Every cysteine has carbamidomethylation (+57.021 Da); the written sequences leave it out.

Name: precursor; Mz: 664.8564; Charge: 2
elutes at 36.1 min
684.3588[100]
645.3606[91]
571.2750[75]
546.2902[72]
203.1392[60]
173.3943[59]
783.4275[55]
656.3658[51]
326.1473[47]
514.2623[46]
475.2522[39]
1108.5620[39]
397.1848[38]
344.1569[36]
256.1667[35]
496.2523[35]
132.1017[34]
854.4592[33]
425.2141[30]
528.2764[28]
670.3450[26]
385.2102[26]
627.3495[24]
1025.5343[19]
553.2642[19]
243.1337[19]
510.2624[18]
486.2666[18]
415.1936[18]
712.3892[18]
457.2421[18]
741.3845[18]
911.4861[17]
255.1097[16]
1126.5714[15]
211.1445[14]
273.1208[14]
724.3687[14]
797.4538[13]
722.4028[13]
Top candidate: AAIEEGIVAGGGTAL
Estimated confidence: 99%
Modified residues: none
Monoisotopic mass: 1327.6983 Da
Error: -0.1 ppm
Matched intensity: 66%
Backbone bonds with an ion: 10 of 14
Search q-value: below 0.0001
Protein: Chaperonin GroEL (groEL2, A0A0D8FX83)
Precursor neutral mass: 1327.698 Da
Cleavage: one end was not made by the enzyme
Fragment assignments:
* 132.10 = y1
* 203.14 = y2
* 243.13 = internal IE
* 256.17 = b3
* 273.12 = internal GGGT
* 385.21 = b4
* 457.24 = y6-H2O
* 475.25 = y6
* 528.28 = y7-H2O
* 546.29 = y7
* 553.26 = b6-H2O
* 571.28 = b6
* 627.35 = y8-H2O
* 645.36 = y8
* 656.37 = a7
* 684.36 = b7
* 783.43 = b8
* 797.45 = y10-H2O
* 854.46 = b9
* 911.49 = b10
* 1025.53 = b12
* 1108.56 = b13-H2O
* 1126.57 = b13

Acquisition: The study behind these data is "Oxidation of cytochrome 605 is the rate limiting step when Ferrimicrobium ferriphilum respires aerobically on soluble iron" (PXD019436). This one is from Ferrimicrobium acidiphilum DSM 19497. Conditions of this sample: run type: fraction series; strain: DSM 19497; material: cells; fraction: basic reverse phase fraction 05. Digestion was done with trypsin. Acquired on Orbitrap Fusion with HCD.